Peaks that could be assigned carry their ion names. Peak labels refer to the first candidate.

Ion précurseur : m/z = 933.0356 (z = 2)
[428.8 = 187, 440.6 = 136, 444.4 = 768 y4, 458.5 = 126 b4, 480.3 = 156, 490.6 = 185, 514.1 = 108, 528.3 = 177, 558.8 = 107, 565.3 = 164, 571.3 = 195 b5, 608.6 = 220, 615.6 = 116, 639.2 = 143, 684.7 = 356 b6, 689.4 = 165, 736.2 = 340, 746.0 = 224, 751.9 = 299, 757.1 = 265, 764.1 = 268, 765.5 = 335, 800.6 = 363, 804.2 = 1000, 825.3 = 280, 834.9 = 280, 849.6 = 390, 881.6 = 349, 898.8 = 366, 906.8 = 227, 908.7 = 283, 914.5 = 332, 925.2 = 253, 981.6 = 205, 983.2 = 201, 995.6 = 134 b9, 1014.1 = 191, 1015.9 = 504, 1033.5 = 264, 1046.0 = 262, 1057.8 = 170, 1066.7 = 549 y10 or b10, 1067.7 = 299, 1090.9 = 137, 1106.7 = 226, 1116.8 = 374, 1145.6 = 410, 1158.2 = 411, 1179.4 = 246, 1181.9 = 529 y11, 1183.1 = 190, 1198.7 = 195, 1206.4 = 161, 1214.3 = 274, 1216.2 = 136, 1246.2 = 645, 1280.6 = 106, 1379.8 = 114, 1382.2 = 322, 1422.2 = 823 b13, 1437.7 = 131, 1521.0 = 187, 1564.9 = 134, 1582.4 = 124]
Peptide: (+43.01)-LVSDIIDPVALEIPLSK
How sure: 0.35
Observed mass: 1864.057 Da

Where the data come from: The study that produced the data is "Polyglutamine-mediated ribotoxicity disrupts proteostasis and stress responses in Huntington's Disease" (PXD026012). Species in the dataset: Homo sapiens and Mus musculus. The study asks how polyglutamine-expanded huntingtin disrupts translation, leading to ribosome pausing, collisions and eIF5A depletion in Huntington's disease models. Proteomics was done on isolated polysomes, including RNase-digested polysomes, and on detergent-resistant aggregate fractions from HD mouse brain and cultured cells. Recorded for this sample: method: CID, ion trap MS/MS peak list (MaxQuant). Proteins were subjected to digestion with trypsin. Expect fragment mass errors of up to 0.5 m/z.